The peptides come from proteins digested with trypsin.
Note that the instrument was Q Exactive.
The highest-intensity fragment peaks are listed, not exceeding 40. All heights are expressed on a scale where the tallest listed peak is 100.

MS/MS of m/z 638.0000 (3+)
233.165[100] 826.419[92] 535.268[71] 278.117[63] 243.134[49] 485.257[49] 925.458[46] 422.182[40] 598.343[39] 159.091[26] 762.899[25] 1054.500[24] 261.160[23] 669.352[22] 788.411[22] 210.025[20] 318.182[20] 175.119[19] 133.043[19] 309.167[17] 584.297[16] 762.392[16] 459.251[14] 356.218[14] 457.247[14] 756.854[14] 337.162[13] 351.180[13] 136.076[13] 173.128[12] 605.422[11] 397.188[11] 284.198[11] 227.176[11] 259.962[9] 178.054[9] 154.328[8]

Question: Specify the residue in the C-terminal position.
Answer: Residue: arginine (R).

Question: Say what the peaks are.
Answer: {"175.12": "y1", "459.25": "y3", "788.41": "y6", "925.46": "y7", "1054.50": "y8", "584.30": "y9++", "669.35": "y11++", "762.39": "y12++", "826.42": "y14++", "261.16": "b2", "318.18": "b3", "233.17": "a2", "227.18": "int(LL)", "243.13": "int(LE)", "284.20": "int(GLL)", "356.22": "int(LLE)", "159.09": "immonium W", "762.90": "y12++ iso1"}

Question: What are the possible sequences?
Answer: FLGAWGLLEHLTDFHR, confident, 99%

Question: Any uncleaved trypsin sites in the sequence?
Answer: The peptide contains none.

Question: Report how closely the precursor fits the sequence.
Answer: Computed m/z 638.0003, giving -0.5 ppm error.

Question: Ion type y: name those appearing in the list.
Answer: y1, y3, y6, y7, y8, y9, y11, y12 and y14.